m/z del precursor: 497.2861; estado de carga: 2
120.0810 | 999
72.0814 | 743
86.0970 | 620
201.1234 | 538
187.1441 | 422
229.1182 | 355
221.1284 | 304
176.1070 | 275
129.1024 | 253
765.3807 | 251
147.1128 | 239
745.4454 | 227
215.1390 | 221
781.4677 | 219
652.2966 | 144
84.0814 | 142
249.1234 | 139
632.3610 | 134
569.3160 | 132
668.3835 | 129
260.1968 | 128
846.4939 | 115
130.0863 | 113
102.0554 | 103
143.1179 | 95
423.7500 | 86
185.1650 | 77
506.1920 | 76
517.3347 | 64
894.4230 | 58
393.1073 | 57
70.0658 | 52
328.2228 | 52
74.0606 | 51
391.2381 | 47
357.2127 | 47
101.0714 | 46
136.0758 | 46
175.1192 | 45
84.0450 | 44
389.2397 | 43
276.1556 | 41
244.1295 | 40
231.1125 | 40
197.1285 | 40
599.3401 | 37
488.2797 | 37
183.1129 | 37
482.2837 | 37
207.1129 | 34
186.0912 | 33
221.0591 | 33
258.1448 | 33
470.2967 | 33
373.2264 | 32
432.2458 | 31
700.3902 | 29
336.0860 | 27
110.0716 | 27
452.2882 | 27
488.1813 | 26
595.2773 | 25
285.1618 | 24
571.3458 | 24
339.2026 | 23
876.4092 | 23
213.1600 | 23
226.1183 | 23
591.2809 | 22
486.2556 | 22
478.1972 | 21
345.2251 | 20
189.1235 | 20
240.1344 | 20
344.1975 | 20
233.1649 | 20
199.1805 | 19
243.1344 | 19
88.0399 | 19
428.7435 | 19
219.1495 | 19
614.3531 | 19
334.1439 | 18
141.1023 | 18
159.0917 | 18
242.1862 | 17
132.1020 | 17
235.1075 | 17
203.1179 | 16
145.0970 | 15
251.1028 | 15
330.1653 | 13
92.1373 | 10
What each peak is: y1 +K at 147.11; y2 +E at 276.16; y3 +L at 389.24; y4 +K at 517.33; y5 +D at 632.36; y6 +I at 745.45; y6++ at 373.23; y7 +T at 846.49; y7++ at 423.75; b2 +FT at 249.12; y1-H2O at 129.10; y1-NH3 at 130.09; y2-H2O at 258.14; y5-H2O at 614.35; b2-H2O at 231.11; b3-H2O at 344.20; a2 at 221.13; p-H2O++ at 488.28; int(TID) at 330.17; int(IDK) at 357.21; int(IDKL) at 470.30; int(DKLE) at 486.26; T immonium at 74.06; E-H2O immonium at 84.05; K-NH3 immonium at 84.08; L/I immonium at 86.10; D immonium at 88.04; E immonium at 102.06; F immonium at 120.08
Sequence: FTIDKLEK (prob. 99%)
Modified residues: none
Molecular formula: C46H76N10O14
Error: +3.4 ppm
Intensity explained: 44%
Cleavages seen: 7 of 7
Precursor neutral mass: 992.558 Da
Order not shown by the fragments: none

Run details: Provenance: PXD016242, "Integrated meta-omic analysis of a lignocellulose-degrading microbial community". Proteins were digested with trypsin. Acquisition details: instrument Q Exactive, fragmentation HCD.